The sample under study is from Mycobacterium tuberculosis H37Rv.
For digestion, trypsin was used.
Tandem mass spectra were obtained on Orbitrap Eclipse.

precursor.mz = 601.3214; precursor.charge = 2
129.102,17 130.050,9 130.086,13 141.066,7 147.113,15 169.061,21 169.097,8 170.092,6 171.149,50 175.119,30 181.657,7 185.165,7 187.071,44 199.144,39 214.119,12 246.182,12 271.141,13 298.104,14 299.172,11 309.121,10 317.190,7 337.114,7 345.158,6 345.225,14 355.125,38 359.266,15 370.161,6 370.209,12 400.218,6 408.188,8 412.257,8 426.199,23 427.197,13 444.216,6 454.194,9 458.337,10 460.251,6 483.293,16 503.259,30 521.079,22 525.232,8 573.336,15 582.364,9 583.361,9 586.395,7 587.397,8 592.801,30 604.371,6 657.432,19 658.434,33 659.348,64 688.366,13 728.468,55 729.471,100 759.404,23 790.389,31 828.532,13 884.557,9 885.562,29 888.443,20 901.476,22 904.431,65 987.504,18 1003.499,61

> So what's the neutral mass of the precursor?
First m/z − 1.00728, then × 2: 1200.628 Da.

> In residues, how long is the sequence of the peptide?
12 amino acid residues.

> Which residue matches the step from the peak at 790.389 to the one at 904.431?
The gap is 114.042, which matches asparagine (N), residue mass 114.043.

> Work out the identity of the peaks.
a2 171.149 | y1 175.119 | b2 199.144 | int(GVG) 214.119 | y3 317.190 | int(VNM) 345.158 | b4 412.257 | y5 503.259 | y7 659.348 | y8 790.389 | y9 904.431 | y10 1003.499

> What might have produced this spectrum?
VVVNMGVGEAAR
ID confidence: 99%
Another precursor seems to contribute: EGEGVAAQVLVK [z=2] - y1 147.113 | b2 187.071 | y2 246.182 | y3 359.266 | y4 458.337 | y5 586.395 | y6 657.432 | y7 728.468 | y9 884.557